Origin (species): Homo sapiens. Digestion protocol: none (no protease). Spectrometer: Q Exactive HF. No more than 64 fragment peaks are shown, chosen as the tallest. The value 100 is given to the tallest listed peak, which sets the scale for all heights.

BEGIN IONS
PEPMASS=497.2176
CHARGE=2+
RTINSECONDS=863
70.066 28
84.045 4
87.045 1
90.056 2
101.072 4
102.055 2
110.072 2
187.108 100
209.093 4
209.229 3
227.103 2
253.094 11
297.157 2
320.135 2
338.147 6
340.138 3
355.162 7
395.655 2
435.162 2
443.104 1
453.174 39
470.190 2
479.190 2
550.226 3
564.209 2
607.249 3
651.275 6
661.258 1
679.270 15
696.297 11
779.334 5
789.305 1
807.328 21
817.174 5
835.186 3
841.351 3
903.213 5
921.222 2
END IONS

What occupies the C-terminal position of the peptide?
A, that is, alanine.

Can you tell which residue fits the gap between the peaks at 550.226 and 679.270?
gap=129.044; residue=glutamate (E); residue mass=129.043

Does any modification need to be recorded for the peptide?
Nope.

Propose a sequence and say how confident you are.
AEHDPEQPA
Match confidence: 0.99

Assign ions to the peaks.
70.066  imm P
84.045  imm E-H2O
90.056  y1
101.072  imm Q
102.055  imm E
110.072  imm H
187.108  y2
209.093  internal PE-H2O
227.103  internal PE
253.094  internal HD
297.157  y3-H2O
320.135  b3-H2O
338.147  b3
340.138  b6²⁺
355.162  internal PEQ
395.655  b7-NH3²⁺
435.162  b4-H2O
453.174  b4
470.190  internal DPEQ
479.190  internal EHDP
550.226  b5
651.275  a6
661.258  b6-H2O
679.270  b6
779.334  a7
807.328  b7